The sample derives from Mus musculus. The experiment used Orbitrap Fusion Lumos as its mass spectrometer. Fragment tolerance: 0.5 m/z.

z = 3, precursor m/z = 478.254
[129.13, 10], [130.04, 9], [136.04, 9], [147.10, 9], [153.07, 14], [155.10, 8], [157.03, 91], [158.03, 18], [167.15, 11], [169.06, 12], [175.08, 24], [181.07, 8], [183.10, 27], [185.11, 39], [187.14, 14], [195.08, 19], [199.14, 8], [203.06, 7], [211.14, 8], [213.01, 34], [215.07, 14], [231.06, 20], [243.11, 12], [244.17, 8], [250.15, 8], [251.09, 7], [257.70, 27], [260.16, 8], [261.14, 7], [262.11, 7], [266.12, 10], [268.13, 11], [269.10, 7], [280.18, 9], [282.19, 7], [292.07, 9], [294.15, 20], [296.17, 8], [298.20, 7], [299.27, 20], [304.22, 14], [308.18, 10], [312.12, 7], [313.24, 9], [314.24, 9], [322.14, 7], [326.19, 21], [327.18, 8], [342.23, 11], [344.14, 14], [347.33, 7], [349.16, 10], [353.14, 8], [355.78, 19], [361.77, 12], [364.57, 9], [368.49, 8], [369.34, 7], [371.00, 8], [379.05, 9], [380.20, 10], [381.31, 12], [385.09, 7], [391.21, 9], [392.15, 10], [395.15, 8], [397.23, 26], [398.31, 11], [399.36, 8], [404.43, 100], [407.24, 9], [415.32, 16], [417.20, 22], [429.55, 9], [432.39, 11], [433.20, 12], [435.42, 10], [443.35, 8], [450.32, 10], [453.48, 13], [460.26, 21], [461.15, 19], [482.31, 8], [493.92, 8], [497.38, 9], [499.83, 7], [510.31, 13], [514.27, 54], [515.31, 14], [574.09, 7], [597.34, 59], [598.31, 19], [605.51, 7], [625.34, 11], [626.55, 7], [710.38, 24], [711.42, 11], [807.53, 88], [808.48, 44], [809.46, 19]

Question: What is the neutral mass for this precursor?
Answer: The value is 1431.740 Da, the product of (m/z − 1.00728) and 3.

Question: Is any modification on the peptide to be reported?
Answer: Yes - phosphorylation on T8.

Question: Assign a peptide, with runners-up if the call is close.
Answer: ALETIPIT(+79.97)PIER [0.99]

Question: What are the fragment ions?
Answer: 157.03 -> a2 or y1-18, 175.08 -> y1, 185.11 -> b2, 296.17 -> b3-18, 313.24 -> b6(2+), 314.24 -> b3, 397.23 -> b4-18, 404.43 -> y7-98(2+) or y6(2+), 417.20 -> y3, 453.48 -> y7(2+), 460.26 -> b8(2+) or b9-98(2+), 499.83 -> b9-18(2+), 514.27 -> y4, 515.31 -> y4 iso1, 597.34 -> y5-98, 598.31 -> y5-98 iso1, 625.34 -> b6

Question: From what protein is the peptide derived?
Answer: Bridge-like lipid transfer protein family member 1 (Bltp1, A2AAE1), residues 3989 to 4000.

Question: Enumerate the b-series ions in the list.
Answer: b2, b3 and b6.